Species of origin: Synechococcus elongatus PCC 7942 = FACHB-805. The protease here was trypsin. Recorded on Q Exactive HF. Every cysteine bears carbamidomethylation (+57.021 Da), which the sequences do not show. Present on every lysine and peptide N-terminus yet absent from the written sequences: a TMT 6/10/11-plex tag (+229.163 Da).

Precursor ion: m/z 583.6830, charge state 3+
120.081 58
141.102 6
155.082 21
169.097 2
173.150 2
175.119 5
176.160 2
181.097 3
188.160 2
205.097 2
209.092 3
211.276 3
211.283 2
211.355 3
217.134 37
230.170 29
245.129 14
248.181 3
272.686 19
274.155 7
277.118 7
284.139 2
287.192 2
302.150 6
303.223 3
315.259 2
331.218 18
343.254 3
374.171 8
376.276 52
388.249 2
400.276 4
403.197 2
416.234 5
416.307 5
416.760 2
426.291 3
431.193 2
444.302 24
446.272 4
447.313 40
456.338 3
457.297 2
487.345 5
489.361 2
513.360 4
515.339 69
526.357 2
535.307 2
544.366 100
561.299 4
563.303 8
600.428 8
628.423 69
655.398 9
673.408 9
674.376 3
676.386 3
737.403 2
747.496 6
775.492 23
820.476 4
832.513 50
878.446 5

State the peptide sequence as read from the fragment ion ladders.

With a charge of 3+, the precursor at m/z 583.6830 amounts to 1748.027 Da as a neutral molecule.

The y series goes from the C-terminus, and its starting value is water plus a proton (19.018):
y1 376.276: +357.258 = K(+229.16)
y2 447.313: +71.037 = A
y3 544.366: +97.053 = P
y4 673.408: +129.042 = E
y5 820.476: +147.068 = F
Last y ion to MH+: 928.56 = a gap that this step does not resolve

b series from the N-terminal end, starting value H+ (1.007):
b1 331.218: +330.211 = T with the terminal +229.16
b2 444.302: +113.084 = L/I
b3 515.339: +71.037 = A
b4 628.423: +113.084 = L/I
b5 775.492: +147.069 = F
b6 832.513: +57.021 = G

The complement of y 820.476 lies 97.05 from b 832.513: P

The matched peptide is TIALFGPFEPAK, calculated mass 1748.028 Da. The ladders do not distinguish L from I.

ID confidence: firm
Peak annotations: 544.37 -> y(3), 515.34 -> b(3), 628.42 -> b(4), 120.08 -> F immonium, 376.28 -> y(1), 832.51 -> b(6), 447.31 -> y(2), 217.13 -> int. PF-CO, 230.17 -> cleaved tag, 444.30 -> b(2), 775.49 -> b(5), 155.08 -> int. GP, 272.69 -> y(3)++, 331.22 -> b(1), 245.13 -> int. PF, 655.40 -> y(4)-H2O, 673.41 -> y(4), 374.17 -> int. PFE, 600.43 -> a(4), 277.12 -> int. FE, 747.50 -> a(5), 141.10 -> int. PA-CO, 302.15 -> int. FGP, 487.35 -> a(3), 416.31 -> a(2), 820.48 -> y(5), 303.22 -> a(1), 426.29 -> b(2)-H2O, 431.19 -> int. GPFE, 169.10 -> int. PA, 205.10 -> int. FG, 526.36 -> y(3)-H2O